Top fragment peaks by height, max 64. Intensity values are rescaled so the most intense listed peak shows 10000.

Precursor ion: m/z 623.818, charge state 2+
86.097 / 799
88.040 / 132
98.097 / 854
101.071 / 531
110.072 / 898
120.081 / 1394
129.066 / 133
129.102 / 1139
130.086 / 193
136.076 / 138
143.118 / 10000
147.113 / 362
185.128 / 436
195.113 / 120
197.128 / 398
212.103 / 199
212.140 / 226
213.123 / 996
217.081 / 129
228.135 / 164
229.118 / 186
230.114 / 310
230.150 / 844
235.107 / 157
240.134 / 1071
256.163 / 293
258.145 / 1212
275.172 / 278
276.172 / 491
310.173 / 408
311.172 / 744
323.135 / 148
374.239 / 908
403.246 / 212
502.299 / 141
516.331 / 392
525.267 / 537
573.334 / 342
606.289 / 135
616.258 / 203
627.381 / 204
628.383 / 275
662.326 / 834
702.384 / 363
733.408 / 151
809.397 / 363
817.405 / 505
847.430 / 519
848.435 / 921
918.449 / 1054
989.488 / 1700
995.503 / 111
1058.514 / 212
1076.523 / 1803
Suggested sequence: [Carbamidomethyl]-ISATDEAQVQK (confidence 75%)
Precursor neutral mass: 1245.621 Da
Ions assigned: Imm-L/I 86.097 | Imm-D 88.040 | Imm-Q 101.071 | y1-H2O 129.102 | y1-NH3 130.086 | a1 143.118 | y1 147.113 | int(TD) 217.081 | int(QV) 228.135 | a2 230.150 | b2-H2O 240.134 | b2 258.145 | y2 275.172 | b3-H2O 311.172 | y3 374.239 | y4 502.299 | y5 573.334 | y6 702.384 | y7 817.405 | y8 918.449 | y9 989.488 | y10-H2O 1058.514 | y10 1076.523

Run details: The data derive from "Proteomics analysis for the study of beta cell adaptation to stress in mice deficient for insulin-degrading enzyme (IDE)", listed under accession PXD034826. Source species: Mus musculus. Conditions of this sample: strain: NOD; material: pancreatic islets. Cleavage enzyme: trypsin. Measurements were performed with timsTOF as the instrument. Fragments with a clear isotope pattern were recalculated as singly charged ions.